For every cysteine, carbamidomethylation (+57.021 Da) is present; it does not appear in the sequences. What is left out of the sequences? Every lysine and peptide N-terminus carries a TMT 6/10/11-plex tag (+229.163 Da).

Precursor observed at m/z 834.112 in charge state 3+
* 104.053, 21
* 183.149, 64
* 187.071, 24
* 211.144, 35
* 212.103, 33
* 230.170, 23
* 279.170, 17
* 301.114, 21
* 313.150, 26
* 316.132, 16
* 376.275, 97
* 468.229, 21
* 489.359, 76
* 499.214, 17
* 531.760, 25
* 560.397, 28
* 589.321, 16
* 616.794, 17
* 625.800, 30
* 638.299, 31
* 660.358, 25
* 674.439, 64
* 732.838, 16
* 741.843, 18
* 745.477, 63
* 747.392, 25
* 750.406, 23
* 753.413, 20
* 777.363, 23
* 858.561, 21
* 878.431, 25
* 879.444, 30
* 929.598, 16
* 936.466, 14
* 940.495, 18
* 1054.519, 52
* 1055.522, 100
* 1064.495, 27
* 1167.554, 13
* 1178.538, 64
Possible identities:
  FELMEGSGSTMTAALANAIK	very high
Mods: only the fixed ones | Molecular formula: C103[13C]8H184N24[15N]2O34S2 | Calculated monoisotopic mass: 2499.3119 Da | Bonds covered: 11 of 19 | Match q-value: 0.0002 | Precursor neutral mass: 2499.314 Da
What each peak is:
| m/z | ion |
|---|---|
| 104.053 | imm M |
| 230.170 | whole tag |
| 376.275 | y1 |
| 489.359 | y2 |
| 560.397 | y3 |
| 674.439 | y4 |
| 745.477 | y5 |
| 750.406 | b4 |
| 858.561 | y6 |
| 879.444 | b5 |
| 929.598 | y7 |
| 936.466 | b6 |
| 1167.554 | b9 |

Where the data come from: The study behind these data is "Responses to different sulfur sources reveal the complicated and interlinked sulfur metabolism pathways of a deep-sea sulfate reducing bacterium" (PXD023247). The biological material was derived from Oceanidesulfovibrio marinus. Sample conditions: run type: fraction series; strain: CS1; material: cells. Digestion: trypsin. The measurements used Q Exactive Plus as the mass spectrometer and HCD for fragmentation.